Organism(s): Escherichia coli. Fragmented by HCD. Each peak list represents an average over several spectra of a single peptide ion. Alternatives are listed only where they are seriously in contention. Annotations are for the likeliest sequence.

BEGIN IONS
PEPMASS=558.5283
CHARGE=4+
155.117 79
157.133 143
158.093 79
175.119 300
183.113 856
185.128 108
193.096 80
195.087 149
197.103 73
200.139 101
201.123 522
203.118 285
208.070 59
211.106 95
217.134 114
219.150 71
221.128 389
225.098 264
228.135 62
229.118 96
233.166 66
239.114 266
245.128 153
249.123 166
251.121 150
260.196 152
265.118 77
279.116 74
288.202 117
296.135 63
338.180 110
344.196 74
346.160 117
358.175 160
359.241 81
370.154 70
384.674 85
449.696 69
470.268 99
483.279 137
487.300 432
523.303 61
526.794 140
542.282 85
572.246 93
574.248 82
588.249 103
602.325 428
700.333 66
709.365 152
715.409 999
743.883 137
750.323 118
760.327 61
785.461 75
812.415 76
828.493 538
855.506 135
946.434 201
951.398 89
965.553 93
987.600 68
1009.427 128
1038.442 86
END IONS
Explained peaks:
- 175.119: y1 +R
- 288.202: y2 +L
- 359.241: y3 +A
- 487.300: y4 +Q
- 602.325: y5 +D
- 715.409: y6 +I
- 828.493: y7 +I
- 965.553: y8 +H
- 483.279: y8(2+)
- 526.794: y9(2+) +S
- 743.883: y13(2+)
- 812.415: y14(2+) +H
- 229.118: b2 +EV
- 158.093: y1-NH3
- 470.268: y4-NH3
- 211.106: b2-H2O
- 358.175: b3-H2O
- 201.123: a2
- 157.133: internal AL-CO
- 185.128: internal AL
- 195.087: internal HG
- 197.103: internal SH-CO
- 225.098: internal SH
- 239.114: internal TH
- 251.121: internal FM-CO
- 279.116: internal FM
- 296.135: internal THG
- 338.180: internal SHI
- 370.154: internal MTH
Best hit: EVFMTHGYVDSHIIDQALR (very strong)
Mods: none
Formula: C99H151N27O30S
Calculated mass: 2230.0841 Da
Matched intensity: 56%
Source protein: Uncharacterized protein YmgC (ymgC, P75994)
Stretches of unproven order: E1-V2, F3-T5, G7-D10